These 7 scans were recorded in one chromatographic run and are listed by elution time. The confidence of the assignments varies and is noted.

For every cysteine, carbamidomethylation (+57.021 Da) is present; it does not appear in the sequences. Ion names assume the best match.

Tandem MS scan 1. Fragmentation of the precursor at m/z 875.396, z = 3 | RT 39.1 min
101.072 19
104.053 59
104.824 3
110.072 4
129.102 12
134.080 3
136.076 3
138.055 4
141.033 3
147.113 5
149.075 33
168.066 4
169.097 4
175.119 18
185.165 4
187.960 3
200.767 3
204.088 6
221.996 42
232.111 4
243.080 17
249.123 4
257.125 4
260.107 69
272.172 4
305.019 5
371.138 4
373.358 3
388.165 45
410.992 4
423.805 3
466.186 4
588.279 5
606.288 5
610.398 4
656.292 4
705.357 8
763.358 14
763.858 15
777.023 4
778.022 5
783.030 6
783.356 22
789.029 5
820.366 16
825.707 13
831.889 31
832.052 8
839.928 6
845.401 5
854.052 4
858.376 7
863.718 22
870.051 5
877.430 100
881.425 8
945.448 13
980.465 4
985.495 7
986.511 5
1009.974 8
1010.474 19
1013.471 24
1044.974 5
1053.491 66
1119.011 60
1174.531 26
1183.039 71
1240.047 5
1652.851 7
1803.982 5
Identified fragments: 101.072 (immonium Q) | 104.053 (immonium M) | 110.072 (immonium H) | 175.119 (y1) | 232.111 (a2) | 243.080 (b2-NH3) | 257.125 (int. QQ) | 260.107 (b2) | 371.138 (b3-NH3) | 388.165 (b3) | 656.292 (y10++) | 763.358 (y12++) | 763.858 (y12++ isotope) | 789.029 (y19+++) | 831.889 (y13++) | 881.425 (y14++) | 945.448 (y15++) | 1009.974 (y16++) | 1044.974 (y17-NH3++) | 1053.491 (y17++) | 1119.011 (y18++) | 1174.531 (y19-NH3++) | 1183.039 (y19++)
Candidate sequences:
#1 MQQMSEQVHTLREEKECSMSR (99%)
Calculated monoisotopic mass: 2623.1611 Da
Organism: Homo sapiens

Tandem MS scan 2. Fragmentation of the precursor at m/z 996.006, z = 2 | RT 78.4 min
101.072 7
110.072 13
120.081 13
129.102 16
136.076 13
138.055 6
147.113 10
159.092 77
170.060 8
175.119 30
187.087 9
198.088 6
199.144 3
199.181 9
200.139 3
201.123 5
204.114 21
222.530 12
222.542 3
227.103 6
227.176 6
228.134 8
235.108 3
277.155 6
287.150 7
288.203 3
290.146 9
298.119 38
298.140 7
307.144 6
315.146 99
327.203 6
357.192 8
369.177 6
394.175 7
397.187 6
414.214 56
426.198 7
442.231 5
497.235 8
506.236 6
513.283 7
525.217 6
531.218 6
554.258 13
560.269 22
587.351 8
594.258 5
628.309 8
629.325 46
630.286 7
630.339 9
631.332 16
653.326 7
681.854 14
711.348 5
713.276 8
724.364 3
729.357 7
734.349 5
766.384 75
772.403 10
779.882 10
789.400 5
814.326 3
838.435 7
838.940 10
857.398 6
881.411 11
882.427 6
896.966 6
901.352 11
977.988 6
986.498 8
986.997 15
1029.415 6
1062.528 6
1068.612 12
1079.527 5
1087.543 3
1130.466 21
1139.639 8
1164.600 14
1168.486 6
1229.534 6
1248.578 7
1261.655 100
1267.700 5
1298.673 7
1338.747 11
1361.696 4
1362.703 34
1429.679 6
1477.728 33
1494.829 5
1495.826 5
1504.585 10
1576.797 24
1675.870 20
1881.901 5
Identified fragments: 101.072 (immonium Q) | 110.072 (immonium H) | 159.092 (immonium W) | 175.119 (y1) | 199.144 (int. VV) | 199.181 (int. IL-CO) | 200.139 (int. QV-CO) | 227.176 (int. IL) | 228.134 (int. QV) | 287.150 (a2) | 290.146 (y2) | 298.119 (b2-NH3) | 315.146 (b2) | 327.203 (int. QVV) | 397.187 (b3-NH3) | 414.214 (b3) | 442.231 (int. QVVD) | 513.283 (b4) | 628.309 (b5) | 629.325 (y5) | 631.332 (y11++) | 681.854 (y12++) | 711.348 (b6-H2O) | 729.357 (b6) | 766.384 (y6) | 838.435 (y15++) | 838.940 (y15++ isotope) | 881.411 (y7) | 986.498 (precursor-H2O++) | 986.997 (precursor-NH3++) | 1164.600 (y10) | 1261.655 (y11) | 1361.696 (b12) | 1362.703 (y12) | 1477.728 (y13) | 1576.797 (y14) | 1675.870 (y15)
Candidate sequences:
#1 WQVVDTPGILDHPLEDR isolated at M+1 (90%)
Calculated monoisotopic mass: 1988.9956 Da
Organism: Homo sapiens

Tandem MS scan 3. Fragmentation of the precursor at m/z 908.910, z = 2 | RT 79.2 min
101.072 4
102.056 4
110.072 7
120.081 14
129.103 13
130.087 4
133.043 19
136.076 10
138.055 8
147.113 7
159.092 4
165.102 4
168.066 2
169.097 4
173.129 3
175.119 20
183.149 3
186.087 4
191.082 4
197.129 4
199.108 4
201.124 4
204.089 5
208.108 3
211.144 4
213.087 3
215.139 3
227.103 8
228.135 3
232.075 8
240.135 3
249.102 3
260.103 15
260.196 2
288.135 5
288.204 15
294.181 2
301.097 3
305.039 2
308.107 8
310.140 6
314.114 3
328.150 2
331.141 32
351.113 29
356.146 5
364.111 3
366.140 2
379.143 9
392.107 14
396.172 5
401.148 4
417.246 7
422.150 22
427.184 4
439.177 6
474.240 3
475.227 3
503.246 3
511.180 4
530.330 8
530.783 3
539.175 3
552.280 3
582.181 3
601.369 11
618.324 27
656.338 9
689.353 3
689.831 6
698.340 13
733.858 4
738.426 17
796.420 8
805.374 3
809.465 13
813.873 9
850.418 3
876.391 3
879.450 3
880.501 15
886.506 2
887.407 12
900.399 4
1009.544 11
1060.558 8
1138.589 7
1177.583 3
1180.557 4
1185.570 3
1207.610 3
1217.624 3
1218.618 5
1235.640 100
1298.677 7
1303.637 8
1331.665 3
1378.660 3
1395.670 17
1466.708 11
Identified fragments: 102.056 (immonium E) | 110.072 (immonium H) | 120.081 (immonium F) | 133.043 (immonium C(cam)) | 175.119 (y1) | 191.082 (b1) | 199.108 (int. PE-CO) | 227.103 (int. PE) | 232.075 (int. CA) | 288.204 (y2) | 351.113 (b2) | 356.146 (int. PEE) | 392.107 (int. CAC) | 417.246 (y3) | 422.150 (b3) | 427.184 (int. PEEA) | 530.330 (y4) | 582.181 (b4) | 601.369 (y5) | 618.324 (y11++) | 689.831 (y12-NH3++) | 698.340 (y12++) | 733.858 (y13++) | 738.426 (y6) | 809.465 (y7) | 813.873 (y14++) | 880.501 (y8) | 900.399 (precursor-NH3++) | 1009.544 (y9) | 1138.589 (y10) | 1217.624 (y11-H2O) | 1218.618 (y11-NH3) | 1235.640 (y11) | 1395.670 (y12) | 1466.708 (y13)
Candidate sequences:
#1 (+43.01)-FCACPEEAAHALELR (99%)
Calculated monoisotopic mass: 1815.8032 Da
Organism: Homo sapiens

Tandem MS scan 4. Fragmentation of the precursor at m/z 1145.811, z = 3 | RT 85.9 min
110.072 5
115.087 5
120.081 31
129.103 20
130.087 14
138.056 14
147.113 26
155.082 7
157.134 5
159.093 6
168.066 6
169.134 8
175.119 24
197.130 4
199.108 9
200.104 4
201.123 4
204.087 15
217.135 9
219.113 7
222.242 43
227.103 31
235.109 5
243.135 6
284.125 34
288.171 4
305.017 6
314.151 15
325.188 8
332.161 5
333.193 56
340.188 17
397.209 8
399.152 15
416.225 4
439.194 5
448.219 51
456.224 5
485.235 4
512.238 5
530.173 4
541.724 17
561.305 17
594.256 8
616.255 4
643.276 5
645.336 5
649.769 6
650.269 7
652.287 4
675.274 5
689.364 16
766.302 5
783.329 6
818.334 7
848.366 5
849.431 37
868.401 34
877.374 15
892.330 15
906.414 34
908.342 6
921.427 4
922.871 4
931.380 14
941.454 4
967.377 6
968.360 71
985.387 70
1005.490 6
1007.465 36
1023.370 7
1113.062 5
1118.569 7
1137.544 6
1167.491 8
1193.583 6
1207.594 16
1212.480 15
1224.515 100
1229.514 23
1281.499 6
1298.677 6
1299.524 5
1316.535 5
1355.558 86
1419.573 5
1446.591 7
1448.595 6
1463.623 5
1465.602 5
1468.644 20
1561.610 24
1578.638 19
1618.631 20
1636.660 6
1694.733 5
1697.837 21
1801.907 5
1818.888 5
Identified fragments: 120.081 (immonium F) | 129.103 (y1-H2O) | 130.087 (y1-NH3) | 147.113 (y1) | 159.093 (immonium W) | 284.125 (int. GPE) | 314.151 (int. PFS-H2O) | 332.161 (int. PFS) | 333.193 (y2) | 340.188 (int. PEI) | 397.209 (int. GPEI) | 399.152 (int. DGPE) | 448.219 (y3) | 530.173 (int. PDDSD) | 561.305 (y4) | 594.256 (int. PFSFD) | 689.364 (y5) | 906.414 (y7) | 1007.465 (y8) | 1167.491 (y9) | 1224.515 (y10) | 1355.558 (y11) | 1468.644 (y12) | 1694.733 (y14)
Candidate sequences:
#1 (+42.01)-M(+15.99)RSEPDDSDPFSFDGPEIMGCTGCQIDWK (90%)
Calculated monoisotopic mass: 3434.3836 Da
Organism: Homo sapiens

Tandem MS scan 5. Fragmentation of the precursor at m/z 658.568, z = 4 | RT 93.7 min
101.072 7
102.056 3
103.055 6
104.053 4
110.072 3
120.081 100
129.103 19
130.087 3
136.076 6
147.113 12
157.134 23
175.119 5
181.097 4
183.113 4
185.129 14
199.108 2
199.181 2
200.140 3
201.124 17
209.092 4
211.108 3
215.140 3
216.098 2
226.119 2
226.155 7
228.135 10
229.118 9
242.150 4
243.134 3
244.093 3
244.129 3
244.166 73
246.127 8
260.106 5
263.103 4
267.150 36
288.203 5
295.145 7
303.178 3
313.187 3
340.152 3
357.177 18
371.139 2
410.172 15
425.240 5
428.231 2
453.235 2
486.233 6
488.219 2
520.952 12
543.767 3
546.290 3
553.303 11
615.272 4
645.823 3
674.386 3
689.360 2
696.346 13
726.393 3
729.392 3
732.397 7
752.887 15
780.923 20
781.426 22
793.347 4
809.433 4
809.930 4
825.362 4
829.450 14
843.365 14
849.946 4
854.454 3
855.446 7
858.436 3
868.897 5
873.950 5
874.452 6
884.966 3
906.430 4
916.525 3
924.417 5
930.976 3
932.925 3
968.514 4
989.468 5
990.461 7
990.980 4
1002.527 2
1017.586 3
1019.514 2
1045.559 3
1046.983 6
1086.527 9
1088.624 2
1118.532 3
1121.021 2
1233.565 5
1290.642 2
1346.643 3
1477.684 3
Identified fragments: 101.072 (immonium Q) | 102.056 (immonium E) | 104.053 (immonium M) | 120.081 (immonium F) | 129.103 (y1-H2O) | 130.087 (y1-NH3) | 147.113 (y1) | 226.155 (y2-H2O) | 244.093 (int. EGG) | 244.166 (y2) | 267.150 (a2) | 295.145 (b2) | 357.177 (int. DLQ) | 410.172 (b3) | 486.233 (y9-H2O++) | 488.219 (int. DLQM) | 543.767 (y10++) | 729.392 (y7) | 858.436 (y8) | 989.468 (y9) | 1086.527 (y10) | 1233.565 (b21-H2O++)
Candidate sequences:
#1 FFDLQMQMLDKFPMEGGQKDPK isolated at M+1 (90%)
Calculated monoisotopic mass: 2629.2379 Da
Organism: Homo sapiens

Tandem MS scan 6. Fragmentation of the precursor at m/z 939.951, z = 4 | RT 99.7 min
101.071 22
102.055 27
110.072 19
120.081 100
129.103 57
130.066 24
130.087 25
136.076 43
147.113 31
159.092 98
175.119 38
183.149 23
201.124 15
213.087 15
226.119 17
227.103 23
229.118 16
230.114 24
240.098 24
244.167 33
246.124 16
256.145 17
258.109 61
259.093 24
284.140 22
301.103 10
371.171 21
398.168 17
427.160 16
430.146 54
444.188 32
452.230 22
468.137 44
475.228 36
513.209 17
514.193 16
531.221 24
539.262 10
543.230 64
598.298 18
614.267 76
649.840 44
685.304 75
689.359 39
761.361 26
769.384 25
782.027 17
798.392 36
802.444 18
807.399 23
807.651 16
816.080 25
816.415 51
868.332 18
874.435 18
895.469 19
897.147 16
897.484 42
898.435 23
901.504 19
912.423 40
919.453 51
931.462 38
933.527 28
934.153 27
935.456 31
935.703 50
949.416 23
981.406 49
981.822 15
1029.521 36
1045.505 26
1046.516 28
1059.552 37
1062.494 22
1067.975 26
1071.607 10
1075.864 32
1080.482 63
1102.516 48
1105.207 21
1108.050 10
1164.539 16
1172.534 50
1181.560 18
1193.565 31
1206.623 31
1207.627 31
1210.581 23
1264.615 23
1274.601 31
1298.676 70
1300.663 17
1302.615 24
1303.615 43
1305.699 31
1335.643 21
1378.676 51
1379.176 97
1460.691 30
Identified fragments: 101.071 (a1) | 102.055 (immonium E) | 110.072 (immonium H) | 120.081 (immonium F) | 136.076 (immonium Y) | 159.092 (immonium W) | 175.119 (y1) | 230.114 (a2) | 240.098 (b2-H2O) | 258.109 (b2) | 371.171 (int. WSP) | 427.160 (b3-NH3) | 444.188 (b3) | 513.209 (b4-H2O) | 514.193 (b4-NH3) | 531.221 (b4) | 769.384 (y7) | 898.435 (y8) | 912.423 (y16++) | 919.453 (y25+++) | 935.456 (precursor-NH3++++) | 935.703 (precursor-NH3++++ isotope) | 1045.505 (y9) | 1046.516 (y9 isotope) | 1075.864 (y29+++) | 1080.482 (b9-NH3) | 1102.516 (y10) | 1274.601 (y12) | 1378.676 (y25++) | 1379.176 (y25++ isotope) | 1460.691 (y13)
Candidate sequences:
#1 QEWSPWSVPQIGHSTLVPHEWTAGFEGYSLSSR isolated at M+1 (80%)
#2 QEWSPWSVPQ(+0.98)IGHSTLVPHEWTAGFEGYSLSSR (5%)
The 1 Da shift has two readings: isotope or deamidation.
Organism: Homo sapiens

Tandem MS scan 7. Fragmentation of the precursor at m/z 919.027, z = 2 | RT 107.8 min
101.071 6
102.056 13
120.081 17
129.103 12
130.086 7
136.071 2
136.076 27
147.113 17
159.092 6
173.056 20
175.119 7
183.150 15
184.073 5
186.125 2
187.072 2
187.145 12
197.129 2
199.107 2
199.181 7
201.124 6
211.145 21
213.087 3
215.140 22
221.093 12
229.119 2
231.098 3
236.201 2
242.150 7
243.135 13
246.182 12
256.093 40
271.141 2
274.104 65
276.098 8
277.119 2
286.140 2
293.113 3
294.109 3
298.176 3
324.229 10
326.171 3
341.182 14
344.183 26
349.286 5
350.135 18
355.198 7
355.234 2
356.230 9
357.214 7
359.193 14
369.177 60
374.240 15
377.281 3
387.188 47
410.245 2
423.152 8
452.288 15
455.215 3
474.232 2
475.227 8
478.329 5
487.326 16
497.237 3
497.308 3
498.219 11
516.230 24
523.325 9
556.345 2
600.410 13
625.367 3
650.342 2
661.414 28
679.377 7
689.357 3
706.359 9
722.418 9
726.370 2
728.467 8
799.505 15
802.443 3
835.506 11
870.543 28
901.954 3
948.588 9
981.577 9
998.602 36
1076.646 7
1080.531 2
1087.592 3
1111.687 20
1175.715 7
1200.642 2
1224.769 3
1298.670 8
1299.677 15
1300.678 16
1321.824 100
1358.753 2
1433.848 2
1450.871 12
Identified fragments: 101.071 (immonium Q) | 102.056 (immonium E) | 129.103 (y1-H2O) | 130.086 (y1-NH3) | 147.113 (y1) | 173.056 (b1) | 183.150 (int. PL-CO) | 187.145 (int. TL-CO) | 197.129 (int. TL-H2O) | 211.145 (int. PL) | 215.140 (int. TL) | 242.150 (int. IQ) | 243.135 (int. LE) | 246.182 (y2) | 256.093 (b2-H2O) | 271.141 (int. QAA) | 274.104 (b2) | 324.229 (int. PLI) | 326.171 (int. TLE-H2O) | 344.183 (int. TLE) | 355.234 (int. LIQ) | 356.230 (y3-H2O) | 357.214 (y3-NH3) | 359.193 (a3) | 369.177 (b3-H2O) | 374.240 (y3) | 387.188 (b3) | 452.288 (int. PLIQ) | 487.326 (y4) | 498.219 (b4-H2O) | 516.230 (b4) | 523.325 (int. PLIQA) | 556.345 (y10++) | 600.410 (y5) | 661.414 (y12++) | 726.370 (b6) | 728.467 (y6) | 799.505 (y7) | 870.543 (y8) | 981.577 (y9-NH3) | 998.602 (y9) | 1111.687 (y10) | 1224.769 (y11) | 1321.824 (y12) | 1433.848 (y13-NH3) | 1450.871 (y13)
Candidate sequences:
#1 (+43.01)-ETLEPLIQAAQLLQVK (99%)
Calculated monoisotopic mass: 1836.0357 Da
Organism: Homo sapiens

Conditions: The sample originates from Homo sapiens. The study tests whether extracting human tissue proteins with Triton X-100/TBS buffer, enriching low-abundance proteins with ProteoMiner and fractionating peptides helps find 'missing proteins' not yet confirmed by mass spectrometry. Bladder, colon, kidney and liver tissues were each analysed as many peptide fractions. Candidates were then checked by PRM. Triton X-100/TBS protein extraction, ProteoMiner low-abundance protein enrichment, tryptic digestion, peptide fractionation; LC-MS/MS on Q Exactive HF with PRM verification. The sample: material: bladder tissue; method: LC-MS/MS, Q Exactive HF. The protein sample was treated with trypsin for digestion. Fragmentation method: HCD.